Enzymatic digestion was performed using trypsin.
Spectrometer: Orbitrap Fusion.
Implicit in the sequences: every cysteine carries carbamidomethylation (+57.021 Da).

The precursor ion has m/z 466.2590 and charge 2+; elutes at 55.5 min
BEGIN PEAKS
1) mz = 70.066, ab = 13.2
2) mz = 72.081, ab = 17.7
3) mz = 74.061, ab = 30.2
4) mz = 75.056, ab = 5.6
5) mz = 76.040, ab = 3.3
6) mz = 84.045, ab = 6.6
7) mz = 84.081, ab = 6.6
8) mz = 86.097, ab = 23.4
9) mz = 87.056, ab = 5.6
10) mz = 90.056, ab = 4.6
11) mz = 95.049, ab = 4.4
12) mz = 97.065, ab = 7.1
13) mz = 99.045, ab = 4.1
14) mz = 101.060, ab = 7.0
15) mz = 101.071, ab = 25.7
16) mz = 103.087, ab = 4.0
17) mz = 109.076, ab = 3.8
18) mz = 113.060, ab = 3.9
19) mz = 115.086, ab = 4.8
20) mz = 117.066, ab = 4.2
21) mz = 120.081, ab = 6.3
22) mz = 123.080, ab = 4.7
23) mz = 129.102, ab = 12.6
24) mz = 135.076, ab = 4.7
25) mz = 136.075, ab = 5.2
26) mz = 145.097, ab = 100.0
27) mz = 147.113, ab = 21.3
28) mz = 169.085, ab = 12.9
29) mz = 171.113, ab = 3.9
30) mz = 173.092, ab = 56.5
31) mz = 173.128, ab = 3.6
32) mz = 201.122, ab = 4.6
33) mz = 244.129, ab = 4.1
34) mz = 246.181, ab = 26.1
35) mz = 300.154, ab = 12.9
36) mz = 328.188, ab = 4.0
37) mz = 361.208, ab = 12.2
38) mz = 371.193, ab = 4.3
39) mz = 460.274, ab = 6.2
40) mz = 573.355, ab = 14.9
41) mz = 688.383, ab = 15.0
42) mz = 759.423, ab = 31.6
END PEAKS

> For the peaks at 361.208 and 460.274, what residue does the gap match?
The spacing of 99.066 matches valine (V), whose residue mass is 99.068.

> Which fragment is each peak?
ion	m/z
y1	147.113
y2	246.181
y3	361.208
y4	460.274
y5	573.355
y6	688.383
y7	759.423
b2	173.092
b3	244.129
y1-H2O	129.102
a1	74.061
a2	145.097
internal ADL	300.154
internal DLV	328.188
internal AADL	371.193
imm V	72.081
imm K-NH3	84.081
imm L/I	86.097

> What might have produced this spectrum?
TAADLVDVK - 99%

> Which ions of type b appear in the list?
b2 and b3.

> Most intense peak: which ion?
The peak at m/z 145.097 is the ion a2, which here means the first 2 residues (TA), charge 1+, minus CO.

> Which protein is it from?
Prefoldin subunit 4 (CHLRE_16g671750v5, A0A2K3CVP3), residues 94 to 102.

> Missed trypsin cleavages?
None present.